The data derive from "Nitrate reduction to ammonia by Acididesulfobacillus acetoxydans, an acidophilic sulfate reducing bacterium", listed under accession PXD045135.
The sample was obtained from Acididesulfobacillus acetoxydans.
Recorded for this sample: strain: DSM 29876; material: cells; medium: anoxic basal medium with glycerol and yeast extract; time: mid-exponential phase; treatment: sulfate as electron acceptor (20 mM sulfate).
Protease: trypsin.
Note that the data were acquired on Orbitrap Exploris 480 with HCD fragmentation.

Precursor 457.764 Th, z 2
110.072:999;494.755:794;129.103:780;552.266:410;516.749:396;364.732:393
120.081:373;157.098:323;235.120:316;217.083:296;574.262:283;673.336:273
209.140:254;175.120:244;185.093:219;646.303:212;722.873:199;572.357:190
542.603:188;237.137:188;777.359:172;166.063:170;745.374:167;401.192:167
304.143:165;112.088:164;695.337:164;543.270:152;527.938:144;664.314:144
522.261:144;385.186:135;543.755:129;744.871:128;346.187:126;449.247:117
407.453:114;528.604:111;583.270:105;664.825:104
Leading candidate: ADRILGNR
Posterior probability: 90%
Intensity explained: 12%
Backbone bonds with an ion: 4 of 7
Protein match: DNA repair protein RadA (DEACI_0693, A0A8S0WLK2)
Position in protein: 252-259
Organism: Acididesulfobacillus acetoxydans
Order taken from the database: A1-D2, G6-N7
Peaks accounted for:
112.088 → immonium R-NH3
175.120 → y1
346.187 → y3
364.732 → y6 2+
449.247 → precursor-NH3 2+
572.357 → y5